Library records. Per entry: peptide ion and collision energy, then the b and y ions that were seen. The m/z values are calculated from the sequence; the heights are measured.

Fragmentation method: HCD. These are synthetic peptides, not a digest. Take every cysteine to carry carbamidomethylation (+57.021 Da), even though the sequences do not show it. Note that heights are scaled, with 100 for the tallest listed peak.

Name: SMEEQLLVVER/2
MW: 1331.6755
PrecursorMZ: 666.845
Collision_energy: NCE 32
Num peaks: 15
175.119 31 y1
219.080 54 b2
304.162 25 y2
348.122 28 b3
403.230 58 y3
477.165 12 b4
502.298 78 y4
605.224 8 b5
615.382 100 y5
718.308 8 b6
728.466 81 y6
831.392 2 b7
856.525 66 y7
985.568 68 y8
1114.610 78 y9

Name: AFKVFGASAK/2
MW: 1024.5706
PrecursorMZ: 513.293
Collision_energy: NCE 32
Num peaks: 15
147.113 32 y1
218.150 11 y2
219.113 11 b2
305.182 16 y3
347.208 7 b3
376.219 6 y4
404.240 40 y8^2
433.241 30 y5
446.276 22 b4
477.774 9 y9^2
580.309 98 y6
679.377 100 y7
721.403 2 b7
807.472 47 y8
954.541 2 y9

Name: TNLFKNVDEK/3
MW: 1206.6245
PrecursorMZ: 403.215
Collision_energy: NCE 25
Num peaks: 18
147.113 21 y1
216.098 72 b2
245.629 4 y4^2
276.155 80 y2
302.650 2 y5^2
329.182 12 b3
366.698 24 y6^2
391.182 44 y3
440.232 64 y7^2
466.745 1 b8^2
476.250 2 b4
490.251 20 y4
496.774 100 y8^2
553.796 64 y9^2
604.294 51 y5
718.388 11 b6
732.389 36 y6
879.457 20 y7

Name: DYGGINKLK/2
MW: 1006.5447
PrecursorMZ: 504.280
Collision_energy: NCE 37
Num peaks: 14
147.113 20 y1
260.197 13 y2
279.098 22 b2
336.119 7 b3
336.724 4 y6^2
365.235 10 y7^2
388.292 15 y3
393.140 11 b4
446.766 8 y8^2
502.335 25 y4
615.419 6 y5
672.440 19 y6
729.462 100 y7
861.446 2 b8